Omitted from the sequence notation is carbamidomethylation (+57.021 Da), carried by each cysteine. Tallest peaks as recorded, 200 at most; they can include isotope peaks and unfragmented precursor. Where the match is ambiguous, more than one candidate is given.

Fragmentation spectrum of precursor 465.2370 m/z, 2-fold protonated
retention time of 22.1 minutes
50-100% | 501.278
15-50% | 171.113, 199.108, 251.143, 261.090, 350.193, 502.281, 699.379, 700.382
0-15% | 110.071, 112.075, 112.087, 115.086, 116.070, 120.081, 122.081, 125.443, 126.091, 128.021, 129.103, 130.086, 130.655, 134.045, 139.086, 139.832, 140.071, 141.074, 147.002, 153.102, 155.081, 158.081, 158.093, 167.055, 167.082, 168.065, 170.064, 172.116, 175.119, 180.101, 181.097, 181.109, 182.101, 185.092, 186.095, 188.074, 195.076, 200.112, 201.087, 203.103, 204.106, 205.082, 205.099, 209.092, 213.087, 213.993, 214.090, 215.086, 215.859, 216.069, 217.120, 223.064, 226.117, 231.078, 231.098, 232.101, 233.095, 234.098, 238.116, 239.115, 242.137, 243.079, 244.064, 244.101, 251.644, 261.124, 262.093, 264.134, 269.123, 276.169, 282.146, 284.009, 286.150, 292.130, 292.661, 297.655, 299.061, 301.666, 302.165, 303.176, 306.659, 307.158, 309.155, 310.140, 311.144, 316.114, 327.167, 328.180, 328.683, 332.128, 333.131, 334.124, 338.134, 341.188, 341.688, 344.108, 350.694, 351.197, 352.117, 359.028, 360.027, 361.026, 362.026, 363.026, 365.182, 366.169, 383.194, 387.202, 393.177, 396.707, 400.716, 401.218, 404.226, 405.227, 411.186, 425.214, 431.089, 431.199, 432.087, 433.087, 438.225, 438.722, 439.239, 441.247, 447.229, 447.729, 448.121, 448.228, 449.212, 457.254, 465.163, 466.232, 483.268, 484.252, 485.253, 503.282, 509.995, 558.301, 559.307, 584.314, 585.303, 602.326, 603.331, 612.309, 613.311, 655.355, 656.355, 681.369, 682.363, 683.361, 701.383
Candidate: ETPTPTQR
Reliability: confident
Formula: C38H64N12O15
Precursor mass error: -2.1 ppm
Matched intensity: 72%
Bonds covered: 7 of 7
From protein: CD2 antigen cytoplasmic tail-binding protein 2 (CD2BP2, O95400)
Protein positions: 261-268
Organism: Homo sapiens
Assigned peaks: immonium R-NH3 (112.087), y1-NH3 (158.093), int TP-CO (171.113), int TP-CO+i (172.116), y1 (175.119), int TP-H2O (181.097), int TP-H2O+i (182.101), int TP (199.108), int TP+i (200.112), a2 (203.103), a2+i (204.106), b2-H2O (213.087), b2-H2O+i (214.090), b2 (231.098), b2+i (232.101), y4-H2O²⁺ (242.137), y4²⁺ (251.143), y4²⁺+i (251.644), y2-NH3 (286.150), y5-H2O²⁺ (292.661), y5²⁺ (301.666), y5²⁺+i (302.165), y2 (303.176), int PTQ-H2O (309.155), b3-H2O (310.140), b3-H2O+i (311.144), int PTQ (327.167), y6-H2O²⁺ (341.188), y6-H2O²⁺+i (341.688), y6²⁺ (350.193), y6²⁺+i (350.694), y6²⁺+2i (351.197), y3-NH3 (387.202), y7²⁺ (400.716), y7²⁺+i (401.218), y3 (404.226), y3+i (405.227), b4-H2O (411.186), y4-H2O (483.268), y4-NH3 (484.252), y4-NH3+i (485.253), y4 (501.278), y4+i (502.281), y4+2i (503.282), y5-H2O (584.314), y5-NH3 (585.303), y5 (602.326), y5+i (603.331), y6-H2O (681.369), y6 (699.379), y6+i (700.382), y6+2i (701.383)

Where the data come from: Organism(s): Homo sapiens. Fragmentation | HCD.